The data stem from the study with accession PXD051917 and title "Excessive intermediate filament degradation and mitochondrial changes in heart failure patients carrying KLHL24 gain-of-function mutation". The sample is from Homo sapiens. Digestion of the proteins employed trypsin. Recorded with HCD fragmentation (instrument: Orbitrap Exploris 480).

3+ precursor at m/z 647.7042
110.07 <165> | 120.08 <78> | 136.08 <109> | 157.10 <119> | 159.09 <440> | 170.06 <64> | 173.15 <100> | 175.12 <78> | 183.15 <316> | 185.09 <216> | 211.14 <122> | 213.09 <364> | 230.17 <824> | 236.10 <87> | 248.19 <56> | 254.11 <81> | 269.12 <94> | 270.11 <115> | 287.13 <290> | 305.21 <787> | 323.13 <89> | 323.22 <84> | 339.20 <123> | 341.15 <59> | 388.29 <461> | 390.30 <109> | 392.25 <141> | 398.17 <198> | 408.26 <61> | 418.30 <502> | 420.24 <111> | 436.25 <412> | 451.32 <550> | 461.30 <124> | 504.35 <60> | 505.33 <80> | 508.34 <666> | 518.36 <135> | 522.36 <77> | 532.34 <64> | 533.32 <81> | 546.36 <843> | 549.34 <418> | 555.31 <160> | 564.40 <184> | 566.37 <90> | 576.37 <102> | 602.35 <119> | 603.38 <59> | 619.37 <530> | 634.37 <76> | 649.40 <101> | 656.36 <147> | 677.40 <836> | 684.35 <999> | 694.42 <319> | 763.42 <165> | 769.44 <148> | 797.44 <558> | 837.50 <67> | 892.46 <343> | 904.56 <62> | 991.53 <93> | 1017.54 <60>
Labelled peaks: 451.32 is y1, 564.40 is y2, 837.50 is y5, 420.24 is b1, 533.32 is b2, 634.37 is b3, 763.42 is b4, 892.46 is b5, 991.53 is b6, 392.25 is a1, 505.33 is a2, 305.21 is whole tag
Best hit: (tmtpro)-DLTEEVIGSELK(tmtpro) 90%
Elemental formula: C73[13C]14H147N15[15N]4O29 | Precursor error: -2.9 ppm | Intensity explained: 18% | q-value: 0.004 | From protein: Sialidase-3 (NEU3, Q9UQ49) | Protein positions: 143-154 | Species: Homo sapiens | Observed mass: 1940.091 Da